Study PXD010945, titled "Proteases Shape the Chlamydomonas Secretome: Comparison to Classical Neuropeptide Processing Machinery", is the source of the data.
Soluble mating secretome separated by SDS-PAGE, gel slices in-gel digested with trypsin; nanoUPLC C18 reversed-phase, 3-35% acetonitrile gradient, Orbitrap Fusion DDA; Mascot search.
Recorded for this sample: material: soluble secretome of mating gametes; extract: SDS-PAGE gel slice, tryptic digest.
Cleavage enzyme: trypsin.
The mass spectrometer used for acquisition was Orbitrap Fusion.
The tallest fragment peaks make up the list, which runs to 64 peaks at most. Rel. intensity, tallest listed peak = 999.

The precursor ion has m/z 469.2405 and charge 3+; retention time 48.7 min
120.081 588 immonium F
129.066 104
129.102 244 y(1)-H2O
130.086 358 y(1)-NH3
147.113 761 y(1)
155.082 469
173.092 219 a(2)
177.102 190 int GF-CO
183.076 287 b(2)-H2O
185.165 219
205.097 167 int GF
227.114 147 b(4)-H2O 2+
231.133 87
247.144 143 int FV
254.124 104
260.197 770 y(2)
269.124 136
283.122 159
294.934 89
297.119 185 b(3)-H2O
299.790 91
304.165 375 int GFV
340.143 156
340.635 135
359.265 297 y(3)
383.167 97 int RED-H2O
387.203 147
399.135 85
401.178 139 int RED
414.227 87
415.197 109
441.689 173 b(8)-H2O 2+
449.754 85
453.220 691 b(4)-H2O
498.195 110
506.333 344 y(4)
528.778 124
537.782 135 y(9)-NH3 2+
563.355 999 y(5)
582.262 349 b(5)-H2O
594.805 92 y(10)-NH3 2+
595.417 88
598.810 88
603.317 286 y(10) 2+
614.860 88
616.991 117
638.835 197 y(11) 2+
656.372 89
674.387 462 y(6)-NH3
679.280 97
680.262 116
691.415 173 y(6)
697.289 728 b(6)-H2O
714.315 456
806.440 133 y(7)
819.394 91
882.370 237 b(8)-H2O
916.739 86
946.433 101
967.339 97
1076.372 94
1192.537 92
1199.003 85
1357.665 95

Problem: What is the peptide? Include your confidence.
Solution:
  EANREDQGFVIK (confidence 99%)

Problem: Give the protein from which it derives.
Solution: Glucose-1-phosphate adenylyltransferase (STA6, Q9LLL6), residues 485 to 496.